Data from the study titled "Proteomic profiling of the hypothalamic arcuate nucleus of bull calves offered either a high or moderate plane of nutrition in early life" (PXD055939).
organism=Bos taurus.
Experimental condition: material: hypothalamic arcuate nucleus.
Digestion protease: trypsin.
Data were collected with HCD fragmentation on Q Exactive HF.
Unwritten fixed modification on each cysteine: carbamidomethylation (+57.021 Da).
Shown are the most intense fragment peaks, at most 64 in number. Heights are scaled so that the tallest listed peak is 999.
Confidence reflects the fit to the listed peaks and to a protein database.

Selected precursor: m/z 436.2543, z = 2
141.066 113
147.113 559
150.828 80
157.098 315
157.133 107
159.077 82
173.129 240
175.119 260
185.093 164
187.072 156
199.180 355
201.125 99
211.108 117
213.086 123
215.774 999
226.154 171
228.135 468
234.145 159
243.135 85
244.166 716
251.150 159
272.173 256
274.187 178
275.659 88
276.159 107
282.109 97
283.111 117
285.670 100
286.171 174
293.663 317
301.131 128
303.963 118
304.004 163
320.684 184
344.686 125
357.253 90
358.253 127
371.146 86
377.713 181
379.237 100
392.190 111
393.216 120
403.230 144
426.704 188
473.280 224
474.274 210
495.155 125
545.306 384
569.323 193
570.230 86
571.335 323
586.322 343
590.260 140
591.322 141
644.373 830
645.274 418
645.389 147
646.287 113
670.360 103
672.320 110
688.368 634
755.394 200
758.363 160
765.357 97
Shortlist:
1. VQVAAEVR	0.99
Mods: none | Elemental formula: C37H66N12O12 | Calculated mass: 870.4923 Da | Precursor error: +2.0 ppm | Intensity explained: 19%
Interpreted peaks:
141.066 113 ?
147.113 559 ?
150.828 80 ?
157.098 315 ?
157.133 107 ?
159.077 82 ?
173.129 240 ?
175.119 260 y1
185.093 164 ?
187.072 156 ?
199.180 355 ?
201.125 99 ?
211.108 117 b2-NH3
213.086 123 ?
215.774 999 ?
226.154 171 ?
228.135 468 b2
234.145 159 ?
243.135 85 ?
244.166 716 ?
251.150 159 ?
272.173 256 ?
274.187 178 y2
275.659 88 ?
276.159 107 ?
282.109 97 ?
283.111 117 ?
285.670 100 ?
286.171 174 ?
293.663 317 ?
301.131 128 ?
303.963 118 ?
304.004 163 ?
320.684 184 ?
344.686 125 ?
357.253 90 ?
358.253 127 ?
371.146 86 ?
377.713 181 y7-H2O++
379.237 100 ?
392.190 111 ?
393.216 120 ?
403.230 144 y3
426.704 188 ?
473.280 224 ?
474.274 210 ?
495.155 125 ?
545.306 384 y5
569.323 193 ?
570.230 86 ?
571.335 323 ?
586.322 343 ?
590.260 140 ?
591.322 141 ?
644.373 830 y6
645.274 418 ?
645.389 147 ?
646.287 113 ?
670.360 103 ?
672.320 110 ?
688.368 634 ?
755.394 200 ?
758.363 160 ?
765.357 97 ?